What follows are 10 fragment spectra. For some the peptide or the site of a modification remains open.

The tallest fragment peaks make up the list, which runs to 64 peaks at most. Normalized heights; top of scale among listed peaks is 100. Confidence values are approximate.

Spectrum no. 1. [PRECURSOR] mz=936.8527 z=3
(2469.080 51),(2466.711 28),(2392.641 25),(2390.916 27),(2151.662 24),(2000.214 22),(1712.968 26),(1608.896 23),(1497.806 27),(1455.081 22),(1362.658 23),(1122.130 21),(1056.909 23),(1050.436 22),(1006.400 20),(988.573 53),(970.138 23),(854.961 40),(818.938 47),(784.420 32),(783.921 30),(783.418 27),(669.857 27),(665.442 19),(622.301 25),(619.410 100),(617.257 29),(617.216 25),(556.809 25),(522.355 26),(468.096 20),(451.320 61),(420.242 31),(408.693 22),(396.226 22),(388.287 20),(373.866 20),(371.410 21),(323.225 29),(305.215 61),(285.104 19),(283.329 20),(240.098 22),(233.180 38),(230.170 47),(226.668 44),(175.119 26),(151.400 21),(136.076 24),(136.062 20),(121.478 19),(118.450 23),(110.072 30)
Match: (tmtpro)-C(mmts)K(tmtpro)PEPELNAAIPSANPAK(tmtpro)
Reliability: 90%
Bond coverage: 8 of 17
Organism: Homo sapiens
Observed mass: 2807.536 Da
Ions assigned: 305.215 intact tag | 451.320 y1 | 522.355 y2 | 556.809 b4^2 | 619.410 y3 | 669.857 b6^2 | 783.418 b8^2 | 783.921 b8^2 iso1 | 784.420 b8^2 iso2 | 818.938 b9^2 | 988.573 y7

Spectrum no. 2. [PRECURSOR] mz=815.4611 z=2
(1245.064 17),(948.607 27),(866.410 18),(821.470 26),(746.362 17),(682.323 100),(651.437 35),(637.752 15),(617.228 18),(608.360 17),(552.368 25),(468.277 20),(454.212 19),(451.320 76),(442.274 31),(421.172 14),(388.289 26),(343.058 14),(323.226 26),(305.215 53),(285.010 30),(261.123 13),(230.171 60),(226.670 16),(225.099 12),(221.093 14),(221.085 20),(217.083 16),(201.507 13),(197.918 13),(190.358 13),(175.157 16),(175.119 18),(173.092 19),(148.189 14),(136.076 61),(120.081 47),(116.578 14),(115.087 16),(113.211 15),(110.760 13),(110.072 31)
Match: (tmtpro)-C(mmts)LDPSLVTK(tmtpro)
Reliability: 99%
Bond coverage: 6 of 8
Organism: Homo sapiens
Observed mass: 1628.908 Da
Ions assigned: 305.215 intact tag | 451.320 y1 | 454.212 b1 | 552.368 y2 | 651.437 y3 | 682.323 b3 | 866.410 b5 | 948.607 y6

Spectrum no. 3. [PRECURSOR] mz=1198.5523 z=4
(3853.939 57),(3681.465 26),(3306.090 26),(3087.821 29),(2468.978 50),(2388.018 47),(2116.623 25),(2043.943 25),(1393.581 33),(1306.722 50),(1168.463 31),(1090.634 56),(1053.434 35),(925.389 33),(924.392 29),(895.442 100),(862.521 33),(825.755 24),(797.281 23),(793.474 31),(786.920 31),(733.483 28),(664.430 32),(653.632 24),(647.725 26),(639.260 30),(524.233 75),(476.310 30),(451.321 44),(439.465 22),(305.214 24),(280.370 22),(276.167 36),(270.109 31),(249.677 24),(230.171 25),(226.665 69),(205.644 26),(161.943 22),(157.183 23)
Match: (tmtpro)-K(tmtpro)VDVDEYDENK(tmtpro)FVDEEDGGDGQAGPDEGEVDSC(mmts)LR at M+2
Reliability: 35%
Other contenders: (tmtpro)-K(tmtpro)VDVDEYDEN(deam)K(tmtpro)FVDEEDGGDGQAGPDEGEVDSC(mmts)LR at M+1 - 15%; (tmtpro)-K(tmtpro)VDVDEYDENK(tmtpro)FVDEEDGGDGQ(deam)AGPDEGEVDSC(mmts)LR at M+1 - 5%; other - 45%
Either deamidation, or the instrument picked a heavier isotope.
Observed mass: 4790.180 Da (M+2 peak)
Ions assigned for the leading candidate: 270.109 internal-GPD | 305.214 intact tag | 476.310 b3^2 | 524.233 y4 | 639.260 y5 | 786.920 b8^2 | 924.392 y8 | 925.389 y8 iso1 | 1053.434 y9 | 1168.463 y10 | 1393.581 y13

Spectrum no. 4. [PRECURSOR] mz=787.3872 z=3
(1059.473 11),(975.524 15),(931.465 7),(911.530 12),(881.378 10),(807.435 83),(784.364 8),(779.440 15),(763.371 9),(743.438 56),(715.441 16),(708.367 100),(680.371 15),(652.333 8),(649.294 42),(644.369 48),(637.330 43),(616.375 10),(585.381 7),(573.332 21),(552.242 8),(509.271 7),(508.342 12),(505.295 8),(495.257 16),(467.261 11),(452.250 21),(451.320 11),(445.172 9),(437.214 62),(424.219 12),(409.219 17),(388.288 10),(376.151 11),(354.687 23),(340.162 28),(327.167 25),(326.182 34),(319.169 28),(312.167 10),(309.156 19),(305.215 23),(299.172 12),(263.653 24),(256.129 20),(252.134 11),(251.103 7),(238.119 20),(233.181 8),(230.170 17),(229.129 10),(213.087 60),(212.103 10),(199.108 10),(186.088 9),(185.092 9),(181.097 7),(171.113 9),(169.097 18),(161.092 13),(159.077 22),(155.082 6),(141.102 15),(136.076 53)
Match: (tmtpro)-M(ox)GQAVPAPTGAPPGGQPDYSAA
Reliability: 90%
Bond coverage: 8 of 21
Organism: Homo sapiens
Observed mass: 2359.140 Da
Ions assigned: 136.076 Imm-Y | 161.092 y2 | 212.103 internal-PGG | 238.119 internal-PTG-H2O | 252.134 internal-PPG | 256.129 internal-PTG | 299.172 internal-QAV | 305.215 intact tag | 309.156 internal-PPGG | 327.167 internal-APTG | 340.162 internal-PGGQ | 376.151 internal-PDY | 424.219 internal-PAPTG | 437.214 internal-PPGGQ | 452.250 b1 | 495.257 internal-PAPTGA | 509.271 b2 | 552.242 internal-PGGQPD | 573.332 b3-CH4SO | 637.330 b3 | 644.369 b4-CH4SO | 680.371 a4 | 708.367 b4 | 743.438 b5-CH4SO | 779.440 a5 | 807.435 b5 | 911.530 b7-CH4SO | 975.524 b7 | 1059.473 y11

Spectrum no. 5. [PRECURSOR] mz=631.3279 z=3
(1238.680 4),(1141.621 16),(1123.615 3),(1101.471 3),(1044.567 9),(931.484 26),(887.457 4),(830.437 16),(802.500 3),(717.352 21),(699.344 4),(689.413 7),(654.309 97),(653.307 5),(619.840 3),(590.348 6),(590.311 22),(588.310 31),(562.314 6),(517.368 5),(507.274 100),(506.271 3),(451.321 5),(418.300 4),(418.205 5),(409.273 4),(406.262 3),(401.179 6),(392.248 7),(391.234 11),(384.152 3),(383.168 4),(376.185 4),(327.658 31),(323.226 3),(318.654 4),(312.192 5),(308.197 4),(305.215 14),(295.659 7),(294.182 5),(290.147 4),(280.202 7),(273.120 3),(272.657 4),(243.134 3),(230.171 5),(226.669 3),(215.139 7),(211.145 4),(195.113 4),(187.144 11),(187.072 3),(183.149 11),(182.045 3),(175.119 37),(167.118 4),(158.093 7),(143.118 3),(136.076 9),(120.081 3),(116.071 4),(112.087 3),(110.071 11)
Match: (tmtpro)-SDM(ox)PPLTLEGIQDR
Reliability: 99%
Bond coverage: 12 of 13
Organism: Homo sapiens
Observed mass: 1890.962 Da
Ions assigned: 112.087 Imm-R-NH3 | 158.093 y1-NH3 | 167.118 internal-PP-CO | 175.119 y1 | 183.149 internal-PL-CO | 187.072 internal-EG | 187.144 internal-LT-CO | 195.113 internal-PP | 211.145 internal-PL | 215.139 internal-LT | 243.134 internal-LE | 273.120 y2-NH3 | 290.147 y2 | 294.182 internal-PLT-H2O | 305.215 intact tag | 308.197 internal-PPL | 312.192 internal-PLT | 392.248 b1 | 401.179 y3-NH3 | 418.205 y3 | 507.274 b2 | 562.314 y10-H2O^2 | 588.310 y5 | 590.311 b3-CH4SO | 619.840 y11^2 | 654.309 b3 | 699.344 y6-H2O | 717.352 y6 | 830.437 y7 | 931.484 y8 | 1044.567 y9 | 1123.615 y10-H2O | 1141.621 y10 | 1238.680 y11

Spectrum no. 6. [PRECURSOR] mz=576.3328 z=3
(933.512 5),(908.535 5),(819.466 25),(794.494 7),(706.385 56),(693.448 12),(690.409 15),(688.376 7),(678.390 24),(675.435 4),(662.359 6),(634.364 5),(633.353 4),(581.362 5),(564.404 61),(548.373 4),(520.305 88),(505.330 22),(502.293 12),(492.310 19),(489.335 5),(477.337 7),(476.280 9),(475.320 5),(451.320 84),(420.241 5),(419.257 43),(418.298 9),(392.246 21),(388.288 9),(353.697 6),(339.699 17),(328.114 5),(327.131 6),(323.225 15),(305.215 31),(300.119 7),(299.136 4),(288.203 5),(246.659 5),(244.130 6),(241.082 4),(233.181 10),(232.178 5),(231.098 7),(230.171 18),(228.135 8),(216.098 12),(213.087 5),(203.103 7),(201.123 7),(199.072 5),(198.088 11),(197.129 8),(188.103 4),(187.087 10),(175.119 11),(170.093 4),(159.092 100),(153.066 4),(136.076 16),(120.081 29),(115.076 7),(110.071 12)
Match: (tmtpro)-NTWLNTELK(tmtpro)
Reliability: 99%
Bond coverage: 8 of 8
Organism: Homo sapiens
Observed mass: 1725.977 Da
Ions assigned: 159.092 Imm-W | 188.103 internal-NT-CO | 198.088 internal-NT-H2O | 203.103 internal-TE-CO | 213.087 internal-TE-H2O | 216.098 internal-NT | 228.135 internal-LN | 231.098 internal-TE | 305.215 intact tag | 419.257 b1 | 451.320 y1 | 492.310 a2 | 502.293 b2-H2O | 520.305 b2 | 564.404 y2 | 675.435 y3-H2O | 678.390 a3 | 688.376 b3-H2O | 693.448 y3 | 706.385 b3 | 794.494 y4 | 819.466 b4 | 908.535 y5 | 933.512 b5

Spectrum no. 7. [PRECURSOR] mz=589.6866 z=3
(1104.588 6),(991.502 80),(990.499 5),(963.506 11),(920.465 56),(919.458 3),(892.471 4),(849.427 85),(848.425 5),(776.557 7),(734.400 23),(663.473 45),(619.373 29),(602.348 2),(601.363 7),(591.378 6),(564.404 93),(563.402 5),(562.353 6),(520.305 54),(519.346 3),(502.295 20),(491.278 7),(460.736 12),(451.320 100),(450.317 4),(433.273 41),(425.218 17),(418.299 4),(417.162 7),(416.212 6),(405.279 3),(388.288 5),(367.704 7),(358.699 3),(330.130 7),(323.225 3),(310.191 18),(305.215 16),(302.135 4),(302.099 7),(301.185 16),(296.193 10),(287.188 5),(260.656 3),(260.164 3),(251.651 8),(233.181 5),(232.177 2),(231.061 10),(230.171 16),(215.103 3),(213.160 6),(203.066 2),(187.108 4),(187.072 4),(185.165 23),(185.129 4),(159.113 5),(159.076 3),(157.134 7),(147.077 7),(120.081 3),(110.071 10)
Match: (tmtpro)-QSVDDAAIVIK(tmtpro)
Reliability: 99%
Bond coverage: 10 of 10
Organism: Homo sapiens
Observed mass: 1766.038 Da
Ions assigned: 157.134 internal-AI-CO | 159.076 internal-DA-CO | 159.113 internal-SV-CO | 185.129 internal-AI | 185.165 internal-IV-CO | 187.072 internal-DA | 187.108 internal-SV | 203.066 internal-DD-CO | 213.160 internal-IV | 215.103 internal-VD | 231.061 internal-DD | 302.099 internal-DDA | 302.135 internal-SVD | 305.215 intact tag | 330.130 internal-VDD | 405.279 a1 | 417.162 internal-SVDD | 433.273 b1 | 451.320 y1 | 502.295 b2-H2O | 520.305 b2 | 564.404 y2 | 591.378 a3 | 601.363 b3-H2O | 602.348 b3-NH3 | 619.373 b3 | 663.473 y3 | 734.400 b4 | 776.557 y4 | 849.427 b5 | 892.471 a6 | 920.465 b6 | 963.506 a7 | 991.502 b7 | 1104.588 b8

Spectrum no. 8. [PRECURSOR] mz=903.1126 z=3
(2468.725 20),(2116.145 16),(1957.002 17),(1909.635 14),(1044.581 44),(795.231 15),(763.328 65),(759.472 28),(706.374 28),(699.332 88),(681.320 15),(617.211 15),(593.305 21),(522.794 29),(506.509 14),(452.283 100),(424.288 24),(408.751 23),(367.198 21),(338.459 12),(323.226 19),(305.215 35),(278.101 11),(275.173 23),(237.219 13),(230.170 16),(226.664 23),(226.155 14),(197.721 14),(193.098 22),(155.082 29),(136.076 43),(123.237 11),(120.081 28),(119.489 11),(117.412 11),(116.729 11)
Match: (tmtpro)-FPPLGGGGGIGYEANPGVPPATM(ox)SGS
Reliability: 60%
Other contenders: other - 40%
Observed mass: 2706.316 Da
Ions assigned: 120.081 Imm-F | 136.076 Imm-Y | 305.215 intact tag | 367.198 internal-PPAT | 424.288 a1 | 452.283 b1 | 699.332 y8-CH4SO | 759.472 b4 | 763.328 y8 | 1044.581 b9

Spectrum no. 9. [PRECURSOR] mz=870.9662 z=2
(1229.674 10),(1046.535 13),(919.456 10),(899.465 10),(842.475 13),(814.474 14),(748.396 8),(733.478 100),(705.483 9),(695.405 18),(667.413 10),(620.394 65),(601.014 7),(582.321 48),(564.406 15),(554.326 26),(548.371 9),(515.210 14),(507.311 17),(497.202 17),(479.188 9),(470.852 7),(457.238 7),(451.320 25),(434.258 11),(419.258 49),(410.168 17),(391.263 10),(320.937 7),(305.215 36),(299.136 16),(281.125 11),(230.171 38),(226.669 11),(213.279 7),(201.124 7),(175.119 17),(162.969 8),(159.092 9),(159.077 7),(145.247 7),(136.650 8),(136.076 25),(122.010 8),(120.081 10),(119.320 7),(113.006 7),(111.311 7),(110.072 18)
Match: (tmtpro)-NYLFGC(mmts)ELK(tmtpro)
Reliability: 99%
Bond coverage: 6 of 8
Organism: Homo sapiens
Observed mass: 1739.918 Da
Ions assigned: 120.081 Imm-F | 136.076 Imm-Y | 305.215 intact tag | 391.263 a1 | 419.258 b1 | 451.320 y1 | 554.326 a2 | 564.406 y2 | 582.321 b2 | 667.413 a3 | 695.405 b3 | 814.474 a4 | 842.475 b4 | 899.465 y5 | 1046.535 y6

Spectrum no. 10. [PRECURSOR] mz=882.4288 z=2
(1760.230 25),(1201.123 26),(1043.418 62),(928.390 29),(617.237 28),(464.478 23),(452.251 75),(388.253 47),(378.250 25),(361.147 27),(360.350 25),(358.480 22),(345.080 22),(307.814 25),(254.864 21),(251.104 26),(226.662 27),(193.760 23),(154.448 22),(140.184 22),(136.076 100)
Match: (tmtpro)-M(ox)PC(mmts)TEDYLSLIL
Reliability: 75%
Other contenders: other - 25%
Observed mass: 1762.843 Da
Ions assigned: 136.076 Imm-Y | 452.251 b1 | 928.390 b5 | 1043.418 b6

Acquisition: The sample derives from Homo sapiens. Experimental condition: strain: LNCaP; material: nuclear lysate. Proteins were subjected to digestion with trypsin. Peptides were fragmented with HCD and the spectra were recorded on Orbitrap Exploris 480.